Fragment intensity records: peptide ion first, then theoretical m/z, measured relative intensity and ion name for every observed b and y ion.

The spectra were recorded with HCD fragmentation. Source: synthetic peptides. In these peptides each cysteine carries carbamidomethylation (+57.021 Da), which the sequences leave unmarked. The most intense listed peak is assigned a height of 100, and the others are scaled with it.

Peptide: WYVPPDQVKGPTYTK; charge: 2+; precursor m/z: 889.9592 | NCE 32
147.113 1 y1
248.160 3 y2
350.150 33 b2
411.224 1 y3
449.218 5 b3
568.801 1 y10++
609.324 2 y5
617.327 8 y11++
665.854 100 y12++
666.346 63 y6
715.388 5 y13++
794.441 5 y7
893.509 2 y8
1021.568 3 y9
1136.595 3 y10
1233.647 9 y11
1330.700 33 y12
1429.769 2 y13

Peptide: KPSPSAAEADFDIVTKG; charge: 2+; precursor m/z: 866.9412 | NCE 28
204.134 61 y2
226.155 44 b2
305.182 84 y3
313.187 16 b3
404.250 40 y4
477.730 5 b10++
517.334 23 y5
551.264 6 b11++
568.309 7 b6
608.778 65 b12++
639.346 11 b7
665.320 22 b13++
710.851 19 y14++
714.854 7 b14++
754.367 10 y15++
765.378 23 b15++
768.389 13 b8
779.430 15 y7
802.894 20 y16++
829.425 10 b16++
839.426 12 b9
894.457 6 y8
954.453 33 b10
965.494 11 y9
1094.536 9 y10
1101.521 7 b11
1165.573 11 y11
1216.548 100 b12
1236.611 5 y12
1323.643 5 y13
1329.632 62 b13
1420.695 31 y14
1428.701 81 b14
1507.728 18 y15
1529.748 32 b15
1604.780 7 y16

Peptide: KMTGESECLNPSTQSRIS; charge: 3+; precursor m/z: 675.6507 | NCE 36
106.050 8 y1
181.099 1 b3++
219.134 3 y2
260.143 8 b2
361.190 5 b3
375.235 4 y3
382.168 5 b7++
438.233 40 y8++
462.184 3 b8++
462.267 17 y4
495.254 2 y9++
547.254 16 b5
590.326 17 y5
634.286 9 b6
691.373 37 y6
763.329 27 b7
778.405 40 y7
875.458 100 y8
923.360 29 b8
989.501 13 y9
1036.444 13 b9
1150.487 12 b10

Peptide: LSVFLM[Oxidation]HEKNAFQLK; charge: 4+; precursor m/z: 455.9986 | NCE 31
147.113 21 y1
201.123 19 b2
260.197 17 y2
268.166 5 y4++
388.255 8 y3
424.753 3 y7++
458.911 3 y11+++
489.274 1 y8++
507.934 29 y12+++
535.324 12 y4
540.957 6 y13+++
557.804 22 y9++
569.968 3 y14+++
606.361 8 y5
631.322 32 y10++
687.864 47 y11++
720.404 16 y6
761.398 100 y12++
848.499 10 y7
977.541 8 y8
1114.600 9 y9

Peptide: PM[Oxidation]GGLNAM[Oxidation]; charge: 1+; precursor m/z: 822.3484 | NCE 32
166.053 36 y1
237.090 46 y2
245.095 100 b2
302.117 48 b3
359.138 68 b4
472.222 83 b5
586.265 85 b6
657.302 55 b7

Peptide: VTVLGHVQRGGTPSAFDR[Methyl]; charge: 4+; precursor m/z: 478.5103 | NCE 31
189.135 22 y1
201.123 37 b2
226.119 2 y3++
304.162 7 y2
353.680 20 y6++
451.230 17 y3
481.248 33 y13+++
500.255 28 y14+++
522.267 15 y4
537.950 46 y15+++
539.275 2 y10++
570.973 26 y16+++
603.305 24 y11++
604.655 30 y17+++
609.299 19 y5
652.839 51 y12++
695.383 2 b14++
706.352 15 y6
721.368 18 y13++
749.879 100 y14++
806.421 71 y15++
906.479 5 y17++
921.442 2 y9

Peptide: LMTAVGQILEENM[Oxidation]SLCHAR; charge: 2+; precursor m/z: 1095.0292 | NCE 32
175.119 32 y1
245.132 48 b2
246.156 34 y2
346.180 43 b3
383.215 22 y3
417.217 36 b4
516.285 31 b5
543.246 38 y4
656.330 22 y5
701.365 16 b7
743.362 38 y6
814.449 19 b8
837.390 15 y14++
1004.440 34 y8
1133.483 44 y9
1262.525 62 y10
1375.609 100 y11
1488.693 39 y12
1673.773 54 y14

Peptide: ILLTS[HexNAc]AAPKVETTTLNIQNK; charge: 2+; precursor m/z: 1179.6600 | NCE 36
227.175 100 b2
261.156 40 y2
340.259 13 b3
389.214 18 y3
441.307 32 b4
502.298 17 y4
616.341 38 y5
729.425 11 y6
743.417 16 y13++
1032.568 18 y9
1098.641 10 b9
1260.679 17 y11
1485.827 86 y13
1556.864 13 y14